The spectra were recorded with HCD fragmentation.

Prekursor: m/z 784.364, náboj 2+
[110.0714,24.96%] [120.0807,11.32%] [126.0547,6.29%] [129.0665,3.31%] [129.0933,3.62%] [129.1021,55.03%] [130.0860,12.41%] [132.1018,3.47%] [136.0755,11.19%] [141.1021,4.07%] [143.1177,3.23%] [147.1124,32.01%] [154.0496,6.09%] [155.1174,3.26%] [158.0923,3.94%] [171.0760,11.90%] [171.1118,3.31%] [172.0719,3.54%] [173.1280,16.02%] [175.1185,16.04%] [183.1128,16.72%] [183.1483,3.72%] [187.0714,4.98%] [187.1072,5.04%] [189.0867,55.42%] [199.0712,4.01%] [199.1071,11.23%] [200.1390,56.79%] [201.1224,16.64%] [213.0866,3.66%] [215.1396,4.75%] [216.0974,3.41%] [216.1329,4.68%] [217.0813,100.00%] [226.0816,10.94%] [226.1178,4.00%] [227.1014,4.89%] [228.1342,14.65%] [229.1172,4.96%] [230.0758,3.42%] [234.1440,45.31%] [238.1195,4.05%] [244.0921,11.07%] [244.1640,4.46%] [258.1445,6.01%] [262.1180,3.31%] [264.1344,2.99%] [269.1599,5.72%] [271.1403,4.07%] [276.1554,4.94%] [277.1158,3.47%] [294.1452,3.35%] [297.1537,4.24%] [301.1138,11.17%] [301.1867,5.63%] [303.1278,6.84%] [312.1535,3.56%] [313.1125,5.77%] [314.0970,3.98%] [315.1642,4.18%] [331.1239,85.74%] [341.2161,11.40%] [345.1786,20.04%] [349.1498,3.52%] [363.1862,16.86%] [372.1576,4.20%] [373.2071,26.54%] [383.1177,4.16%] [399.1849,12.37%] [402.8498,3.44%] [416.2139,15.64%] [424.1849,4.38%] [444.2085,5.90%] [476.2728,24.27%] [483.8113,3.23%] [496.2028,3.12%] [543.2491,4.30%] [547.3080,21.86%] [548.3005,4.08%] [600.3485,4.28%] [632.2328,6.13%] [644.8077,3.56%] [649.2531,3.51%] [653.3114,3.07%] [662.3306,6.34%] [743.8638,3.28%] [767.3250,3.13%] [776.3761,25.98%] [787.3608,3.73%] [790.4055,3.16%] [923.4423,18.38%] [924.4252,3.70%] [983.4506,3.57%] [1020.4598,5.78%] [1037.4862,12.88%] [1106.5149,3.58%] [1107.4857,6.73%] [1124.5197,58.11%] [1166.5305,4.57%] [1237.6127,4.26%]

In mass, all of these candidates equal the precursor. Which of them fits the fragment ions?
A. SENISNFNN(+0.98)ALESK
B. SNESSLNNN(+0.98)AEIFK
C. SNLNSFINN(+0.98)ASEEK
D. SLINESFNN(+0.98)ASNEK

The peptide is SENISNFNN(+0.98)ALESK (A). How many b and y ions does each candidate match? 14 for A, 3 for B, 3 for C and 4 for D.

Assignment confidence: fairly high
Matched peaks: 147.1124 y1+, 234.1440 y2+, 363.1862 y3+, 476.2728 y4+, 547.3080 y5+, 662.3306 y6+, 776.3761 y7+, 923.4423 y8+, 1037.4862 y9+, 1124.5197 y10+, 1237.6127 y11+, 217.0813 b2+, 331.1239 b3+, 444.2085 b4+, 129.1021 y1-H2O+, 130.0860 y1-NH3+, 216.1329 y2-H2O+, 345.1786 y3-H2O+, 1020.4598 y9-NH3+, 1106.5149 y10-H2O+, 1107.4857 y10-NH3+, 199.0712 b2-H2O+, 313.1125 b3-H2O+, 314.0970 b3-NH3+, 189.0867 a2+, 303.1278 a3+, 416.2139 a4+, 173.1280 int(IS-CO), 183.1128 int(IS-H2O), 187.0714 int(N(+0.98)A), 200.1390 int(NI-CO), 201.1224 int(IS), 216.0974 int(EN-CO), 226.0816 int(EN-H2O), 228.1342 int(NI), 230.0758 int(NN(+0.98)), 244.0921 int(EN), 262.1180 int(NF), 297.1537 int(NIS-H2O), 301.1138 int(NN(+0.98)A), 315.1642 int(NIS), 349.1498 int(SNF), 120.0807 imm F